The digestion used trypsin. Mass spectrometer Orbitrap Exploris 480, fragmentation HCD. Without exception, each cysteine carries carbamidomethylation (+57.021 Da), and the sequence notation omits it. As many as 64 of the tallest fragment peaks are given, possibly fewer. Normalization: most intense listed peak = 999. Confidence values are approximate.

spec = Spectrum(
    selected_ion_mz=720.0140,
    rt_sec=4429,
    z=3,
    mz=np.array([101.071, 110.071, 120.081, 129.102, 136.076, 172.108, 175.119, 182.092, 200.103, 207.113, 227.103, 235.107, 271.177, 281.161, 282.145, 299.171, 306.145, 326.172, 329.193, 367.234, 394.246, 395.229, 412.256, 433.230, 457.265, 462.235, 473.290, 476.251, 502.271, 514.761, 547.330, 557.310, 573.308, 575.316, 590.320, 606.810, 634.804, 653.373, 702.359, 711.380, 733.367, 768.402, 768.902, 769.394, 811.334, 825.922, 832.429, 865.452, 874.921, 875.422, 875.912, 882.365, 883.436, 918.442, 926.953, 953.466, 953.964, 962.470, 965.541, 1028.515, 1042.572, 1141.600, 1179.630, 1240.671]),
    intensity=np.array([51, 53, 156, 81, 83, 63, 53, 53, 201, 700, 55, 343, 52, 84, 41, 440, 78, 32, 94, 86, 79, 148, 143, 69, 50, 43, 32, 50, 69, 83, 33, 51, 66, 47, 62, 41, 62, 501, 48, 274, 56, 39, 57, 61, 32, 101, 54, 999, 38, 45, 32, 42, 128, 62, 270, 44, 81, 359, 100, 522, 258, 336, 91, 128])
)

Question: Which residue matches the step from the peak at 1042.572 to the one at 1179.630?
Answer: The step is 137.058; histidine (H) has residue mass 137.059 and matches it.

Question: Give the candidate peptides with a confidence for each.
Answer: SFASDNNSGVHPLVMEALNR (99%)

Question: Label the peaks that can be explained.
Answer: [(207.113, "a2"), (962.470, "y18(2+)"), (235.107, "b2"), (926.953, "y17(2+)"), (1042.572, "y9"), (120.081, "imm. F"), (883.436, "y16(2+)"), (825.922, "y15(2+)"), (1179.630, "y10"), (953.964, "y18-NH3(2+)"), (306.145, "b3"), (918.442, "y17-NH3(2+)"), (590.320, "y10(2+)"), (768.902, "y14(2+)"), (733.367, "y6"), (832.429, "y7"), (175.119, "y1"), (110.071, "imm. H"), (875.422, "y16-NH3(2+) isotope"), (953.466, "y18-H2O(2+)"), (874.921, "y16-NH3(2+)")]
Probably mixed in: QAVIYPDPLNPGR (2+, m/z 720.39): b2 200.103, b3 299.171, y3 329.193, b4 412.256, b5 575.316, y6 653.373, y7 768.402, y8 865.452, y9 1028.515, y10 1141.600, y11 1240.671